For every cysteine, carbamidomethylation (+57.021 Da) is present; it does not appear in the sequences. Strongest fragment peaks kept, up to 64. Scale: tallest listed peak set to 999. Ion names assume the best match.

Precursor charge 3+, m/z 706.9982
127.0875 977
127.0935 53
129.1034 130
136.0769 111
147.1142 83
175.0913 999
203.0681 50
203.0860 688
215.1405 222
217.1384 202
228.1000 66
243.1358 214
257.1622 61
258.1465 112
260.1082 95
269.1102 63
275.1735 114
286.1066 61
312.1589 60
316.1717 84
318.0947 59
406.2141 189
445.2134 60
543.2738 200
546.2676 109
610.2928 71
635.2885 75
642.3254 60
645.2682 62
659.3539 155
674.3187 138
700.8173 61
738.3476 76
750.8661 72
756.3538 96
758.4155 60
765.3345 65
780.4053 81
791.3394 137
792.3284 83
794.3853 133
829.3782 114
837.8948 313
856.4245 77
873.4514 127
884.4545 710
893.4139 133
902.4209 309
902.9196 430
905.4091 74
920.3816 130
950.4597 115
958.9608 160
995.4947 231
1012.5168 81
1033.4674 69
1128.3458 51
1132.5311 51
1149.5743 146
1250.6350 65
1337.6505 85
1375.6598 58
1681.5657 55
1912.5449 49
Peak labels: 147.1142 y1+ +K | 275.1735 y2+ +Q | 406.2141 y3+ +M | 543.2738 y4+ +H | 674.3187 y5+ +M | 884.4545 y7+ +PL | 1012.5168 y8+ +Q | 1149.5743 y9+ +H | 1250.6350 y10+ +T | 1337.6505 y11+ +S | 750.8661 y12++ +Y | 794.3853 y13++ +S | 837.8948 y14++ +S | 902.4209 y15++ +E | 958.9608 y16++ +I | 203.0860 b2+ +AM | 316.1717 b3+ +I | 445.2134 b4+ +E | 129.1034 y1-H2O+ | 257.1622 y2-H2O+ | 258.1465 y2-NH3+ | 995.4947 y8-NH3+ | 1132.5311 y9-NH3+ | 829.3782 y14-NH3++ | 893.4139 y15-H2O++ | 950.4597 y16-NH3++ | 175.0913 a2+ | 215.1405 internal IE-CO | 243.1358 internal IE | 260.1082 internal MQ | 269.1102 internal MH | 610.2928 internal PLMHM | 738.3476 internal PLMHMQ | 136.0769 immonium Y | 902.9196 y15++ iso1
Matches: {"AMIESSYSTHQPLMHMQK": "99%"}
Mods: none | Calculated mass: 2117.9697 Da | Mass error: +1.5 ppm | Matched intensity: 68% | From protein: Cytokine-like nuclear factor N-PAC (LOC113502935, A0A7E5WIG1) | Taxon: Trichoplusia ni | Neutral mass: 2117.973 Da

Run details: The sample was sourced from Trichoplusia ni. Sample conditions: strain: High Five cells; material: purified recombinant human UBR4/KCMF1/CALM1 complex with copurified insect proteins; extract: HisTrap affinity and size-exclusion purification. Digest: trypsin. Spectra were recorded on Orbitrap Exploris 480 using HCD fragmentation.